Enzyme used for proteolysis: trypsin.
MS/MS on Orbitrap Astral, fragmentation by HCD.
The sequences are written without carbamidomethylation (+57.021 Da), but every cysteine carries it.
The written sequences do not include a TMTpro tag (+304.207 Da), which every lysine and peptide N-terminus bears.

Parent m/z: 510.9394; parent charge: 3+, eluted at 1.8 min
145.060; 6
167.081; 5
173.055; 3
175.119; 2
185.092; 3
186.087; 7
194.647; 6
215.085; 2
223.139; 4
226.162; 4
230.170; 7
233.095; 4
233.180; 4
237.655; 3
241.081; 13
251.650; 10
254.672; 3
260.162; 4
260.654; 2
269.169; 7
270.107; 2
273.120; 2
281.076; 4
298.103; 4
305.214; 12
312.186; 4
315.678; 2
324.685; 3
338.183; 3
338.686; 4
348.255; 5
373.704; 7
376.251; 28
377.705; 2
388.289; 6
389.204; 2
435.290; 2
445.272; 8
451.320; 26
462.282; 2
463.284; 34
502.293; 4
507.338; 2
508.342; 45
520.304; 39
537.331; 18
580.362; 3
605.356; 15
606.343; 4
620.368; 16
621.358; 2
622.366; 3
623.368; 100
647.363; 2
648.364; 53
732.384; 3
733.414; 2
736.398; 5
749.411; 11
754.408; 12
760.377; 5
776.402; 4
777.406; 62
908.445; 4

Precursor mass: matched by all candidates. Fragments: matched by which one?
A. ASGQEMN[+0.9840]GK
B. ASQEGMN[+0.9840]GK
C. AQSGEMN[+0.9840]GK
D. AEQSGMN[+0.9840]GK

A, i.e. ASGQEMN[+0.9840]GK. b and y ions that find a matching peak: 14 for A, 12 for B, 12 for C and 11 for D.

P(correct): 99%
Ions assigned: 145.060 = SG internal, 173.055 = N[+0.9840]G internal, 186.087 = GQ internal, 226.162 = y1^2+, 254.672 = y2^2+, 273.120 = SGQ internal, 305.214 = intact tag, 312.186 = y3^2+, 348.255 = a1, 376.251 = b1, 377.705 = y4^2+, 435.290 = a2, 445.272 = b2-18, 451.320 = y1, 463.284 = b2, 502.293 = b3-18, 508.342 = y2, 520.304 = b3, 605.356 = y3-18, 606.343 = y3-17, 620.368 = a4, 623.368 = y3, 648.364 = b4, 736.398 = y4-18, 749.411 = a5, 754.408 = y4, 760.377 = b5-17, 777.406 = b5, 908.445 = b6